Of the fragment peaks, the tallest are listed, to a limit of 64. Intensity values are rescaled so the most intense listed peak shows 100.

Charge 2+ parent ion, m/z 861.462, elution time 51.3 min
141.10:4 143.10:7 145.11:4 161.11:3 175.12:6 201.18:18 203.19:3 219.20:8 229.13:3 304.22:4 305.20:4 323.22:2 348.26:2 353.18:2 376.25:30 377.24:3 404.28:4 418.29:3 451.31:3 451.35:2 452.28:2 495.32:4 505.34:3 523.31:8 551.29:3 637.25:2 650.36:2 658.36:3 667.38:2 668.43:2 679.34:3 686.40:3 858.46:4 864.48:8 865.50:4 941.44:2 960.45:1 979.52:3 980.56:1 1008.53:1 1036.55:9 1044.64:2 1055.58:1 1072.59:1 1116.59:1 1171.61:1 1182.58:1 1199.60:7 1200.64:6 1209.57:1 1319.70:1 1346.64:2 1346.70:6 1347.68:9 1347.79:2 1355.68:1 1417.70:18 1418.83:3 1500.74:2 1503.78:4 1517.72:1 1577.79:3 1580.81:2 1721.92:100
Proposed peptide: [iTRAQ8plex]-AFYGDTLVTGFAR
How sure: confident, 99%
Other possibilities: none
Chemical formula: C73[13C]7H120N19[15N]O22 | Calculated mass: 1720.9091 Da | Share of listed intensity explained: 52% | Bonds covered: 8 of 12 | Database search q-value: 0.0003 | Source protein: Methylcrotonoyl-CoA carboxylase beta chain, mitochondrial (MCCC2, Q9HCC0) | Protein positions: 349-361 | Organism: Homo sapiens | Precursor neutral mass: 1720.909 Da | Order not fixed by the main ion series: T6-L7, T9-A12
Peak labels:
m/z 1721.92: precursor
m/z 376.25: b1
m/z 1036.55: y10
m/z 523.31: b2
m/z 864.48: y8
m/z 1199.60: y11
m/z 175.12: y1
m/z 495.32: a2
m/z 979.52: y9
m/z 229.13: y2-NH3
m/z 551.29: y5
m/z 348.26: a1
m/z 650.36: y6
m/z 1171.61: b8
m/z 1182.58: y11-NH3

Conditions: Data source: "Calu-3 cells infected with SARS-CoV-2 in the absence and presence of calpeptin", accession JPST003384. Source organism: Homo sapiens. Conditions of this sample: strain: Calu-3; material: cells. Digestion protease: trypsin. Acquired on TripleTOF 5600.